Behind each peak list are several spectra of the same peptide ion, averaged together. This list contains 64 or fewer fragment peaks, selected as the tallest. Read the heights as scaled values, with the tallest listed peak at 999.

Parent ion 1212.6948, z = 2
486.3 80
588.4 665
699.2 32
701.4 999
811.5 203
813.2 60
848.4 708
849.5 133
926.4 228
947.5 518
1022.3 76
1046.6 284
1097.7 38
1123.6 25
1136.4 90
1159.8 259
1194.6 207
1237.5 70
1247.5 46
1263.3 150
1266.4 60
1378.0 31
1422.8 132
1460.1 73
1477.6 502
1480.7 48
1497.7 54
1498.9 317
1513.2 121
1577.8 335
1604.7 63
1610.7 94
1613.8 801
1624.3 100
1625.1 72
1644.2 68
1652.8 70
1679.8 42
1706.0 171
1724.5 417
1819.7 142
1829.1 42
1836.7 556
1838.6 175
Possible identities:
1. LVLIASDVDPIELVVFLPALC(+57.02)K: 0.90
Mods: carbamidomethylation on C21 | Explained intensity: 64% | Bond coverage: 9 of 21 | Protein match: Large ribosomal subunit protein eL8 (rpl8, O13672)
Fragment assignments: {"y5": 588.4, "y6": 701.4, "y7": 848.4, "y8": 947.5, "y9": 1046.6, "y10": 1159.8, "y13": 1498.9, "y14": 1613.8, "b8": 811.5, "b9": 926.4, "b11": 1136.4, "b14": 1477.6, "y13-H2O": 1480.7, "y20-H2O(2+)": 1097.7, "b12-H2O": 1247.5, "b16-H2O": 1706.0, "y7 isotope": 849.5}

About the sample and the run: Sample origin: Schizosaccharomyces pombe. Precursors were fragmented using CID. Expect fragment mass errors of up to 0.5 m/z.